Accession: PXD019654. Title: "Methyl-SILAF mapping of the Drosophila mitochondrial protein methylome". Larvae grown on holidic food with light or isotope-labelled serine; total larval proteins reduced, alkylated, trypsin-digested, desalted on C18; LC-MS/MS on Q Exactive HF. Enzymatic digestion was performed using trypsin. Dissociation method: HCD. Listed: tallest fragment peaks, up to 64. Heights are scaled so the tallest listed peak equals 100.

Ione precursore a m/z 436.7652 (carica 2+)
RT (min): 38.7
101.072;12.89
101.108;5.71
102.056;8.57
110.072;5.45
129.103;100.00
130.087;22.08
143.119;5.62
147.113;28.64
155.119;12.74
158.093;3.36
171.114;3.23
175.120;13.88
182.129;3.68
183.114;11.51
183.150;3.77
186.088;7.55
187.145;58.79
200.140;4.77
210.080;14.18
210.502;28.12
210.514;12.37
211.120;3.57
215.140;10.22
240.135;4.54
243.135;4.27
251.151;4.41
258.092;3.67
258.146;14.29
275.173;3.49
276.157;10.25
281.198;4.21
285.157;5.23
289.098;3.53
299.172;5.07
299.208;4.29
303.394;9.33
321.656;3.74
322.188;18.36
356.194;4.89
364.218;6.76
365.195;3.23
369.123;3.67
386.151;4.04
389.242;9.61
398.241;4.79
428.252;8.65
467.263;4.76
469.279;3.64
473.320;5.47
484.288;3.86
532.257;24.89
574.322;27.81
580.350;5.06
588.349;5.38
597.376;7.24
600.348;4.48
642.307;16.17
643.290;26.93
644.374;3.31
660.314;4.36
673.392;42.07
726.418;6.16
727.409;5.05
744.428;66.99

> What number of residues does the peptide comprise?
Length: 8 residues.

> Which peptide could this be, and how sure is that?
* KAVGQLEK, probability 99%

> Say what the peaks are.
101.072 (imm. Q); 101.108 (a1); 102.056 (imm. E); 129.103 (y1-18); 130.087 (y1-17); 147.113 (y1); 182.129 (b2-18); 183.114 (b2-17); 200.140 (b2); 258.146 (y2-18); 276.157 (y2); 281.198 (b3-18); 285.157 (internal VGQ); 299.172 (internal GQL); 299.208 (b3); 356.194 (internal AVGQ); 389.242 (y3); 398.241 (internal VGQL); 428.252 (precursor-17(2+)); 467.263 (b5-17); 484.288 (b5); 574.322 (y5); 580.350 (b6-17); 597.376 (b6); 673.392 (y6); 726.418 (b7); 727.409 (y7-17); 744.428 (y7)

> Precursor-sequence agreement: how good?
Referenced to the computed m/z of 436.7636, the error is +3.6 ppm.

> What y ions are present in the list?
y1, y2, y3, y5, y6 and y7.

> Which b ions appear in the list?
b2, b3, b5, b6 and b7.

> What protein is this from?
(S)-2-hydroxy-acid oxidase (CG18003-RC, A1Z8D2), residues 46 to 53 (not unique: other genes encoding it, 2).